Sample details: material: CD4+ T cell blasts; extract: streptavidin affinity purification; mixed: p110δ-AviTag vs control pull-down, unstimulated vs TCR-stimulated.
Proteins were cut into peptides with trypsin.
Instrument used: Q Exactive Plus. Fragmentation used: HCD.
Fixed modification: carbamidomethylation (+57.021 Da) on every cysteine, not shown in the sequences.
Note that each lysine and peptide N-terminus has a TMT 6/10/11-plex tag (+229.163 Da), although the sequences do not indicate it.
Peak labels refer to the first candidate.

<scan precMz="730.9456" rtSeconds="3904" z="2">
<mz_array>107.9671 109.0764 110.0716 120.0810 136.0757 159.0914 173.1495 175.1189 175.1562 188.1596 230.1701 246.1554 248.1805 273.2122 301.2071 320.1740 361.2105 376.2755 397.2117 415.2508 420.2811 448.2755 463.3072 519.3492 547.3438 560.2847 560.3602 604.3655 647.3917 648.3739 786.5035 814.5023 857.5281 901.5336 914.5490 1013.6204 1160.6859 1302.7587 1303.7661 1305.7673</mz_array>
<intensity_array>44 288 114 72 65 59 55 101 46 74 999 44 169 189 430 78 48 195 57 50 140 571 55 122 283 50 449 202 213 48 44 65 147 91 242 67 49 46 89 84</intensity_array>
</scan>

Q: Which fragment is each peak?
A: 230.1701: whole tag, 448.2755: b2, 560.3602: y3, 301.2071: b1, 547.3438: b3, 914.5490: y7, 647.3917: y4, 604.3655: b4, 376.2755: y1, 273.2122: a1, 857.5281: y6, 420.2811: a2, 519.3492: a3, 901.5336: b7, 120.0810: F immonium, 1013.6204: y8, 814.5023: b6, 463.3072: y2, 1160.6859: y9, 786.5035: a6

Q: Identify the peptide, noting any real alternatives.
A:
  AFVGPLSPSK, 99%

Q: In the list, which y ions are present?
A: y1, y2, y3, y4, y6, y7, y8 and y9.

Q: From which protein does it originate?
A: Ankyrin repeat and LEM domain-containing protein 2 (Ankle2, Q6P1H6), residues 529 to 538.